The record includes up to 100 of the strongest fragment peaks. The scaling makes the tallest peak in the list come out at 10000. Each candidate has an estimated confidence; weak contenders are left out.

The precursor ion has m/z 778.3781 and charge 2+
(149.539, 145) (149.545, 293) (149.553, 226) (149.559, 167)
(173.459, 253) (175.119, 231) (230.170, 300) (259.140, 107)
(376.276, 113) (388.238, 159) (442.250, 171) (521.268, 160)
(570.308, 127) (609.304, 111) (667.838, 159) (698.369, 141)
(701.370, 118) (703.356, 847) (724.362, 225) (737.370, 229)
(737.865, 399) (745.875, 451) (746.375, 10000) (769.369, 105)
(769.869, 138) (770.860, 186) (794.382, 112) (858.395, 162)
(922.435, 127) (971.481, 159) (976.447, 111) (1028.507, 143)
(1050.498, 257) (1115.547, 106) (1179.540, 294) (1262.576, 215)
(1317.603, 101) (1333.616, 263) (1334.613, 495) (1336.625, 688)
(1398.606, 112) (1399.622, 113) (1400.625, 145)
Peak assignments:
| m/z | ion |
|---|---|
| 175.119 | y1+ |
| 521.268 | y5+ |
| 794.382 | y7+ |
| 922.435 | y8+ |
| 1050.498 | y9+ |
| 1179.540 | b8+ |
| 259.140 | y2-NH3+ |
| 442.250 | b2-CH4SO+ |
| 570.308 | b3-CH4SO+ |
| 698.369 | b4-CH4SO+ |
| 858.395 | b5-CH4SO+ |
| 971.481 | b6-CH4SO+ |
| 1028.507 | b7-CH4SO+ |
| 1262.576 | b9-H2O+ |
| 746.375 | p-CH4SO++ |
| 769.369 | p-H2O++ |
| 230.170 | whole tag |
| 769.869 | p-H2O++ iso1 |
First choice: (tmt)-M(ox)EQQC(cam)IGSTTR (90%)
Mods: a TMT 6/10/11-plex tag on the N-terminus, oxidation on M1 and carbamidomethylation on C5; Precursor mass error: +5.4 ppm; Bond coverage: 6 of 10; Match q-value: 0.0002; Protein match: Dynein axonemal heavy chain 1 (DNAH1, Q9P2D7); Residues: 149-159; Observed mass: 1554.742 Da; Stretches of unproven order: M1-E2, C5-I6, G7-S8

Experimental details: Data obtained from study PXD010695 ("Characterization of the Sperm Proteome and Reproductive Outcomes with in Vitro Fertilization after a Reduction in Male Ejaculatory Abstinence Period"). Taxon: Homo sapiens. The sample: material: sperm from semen; clinical group: normal. The digesting enzyme was trypsin. Peptides were fragmented with HCD and the spectra were recorded on Orbitrap Fusion.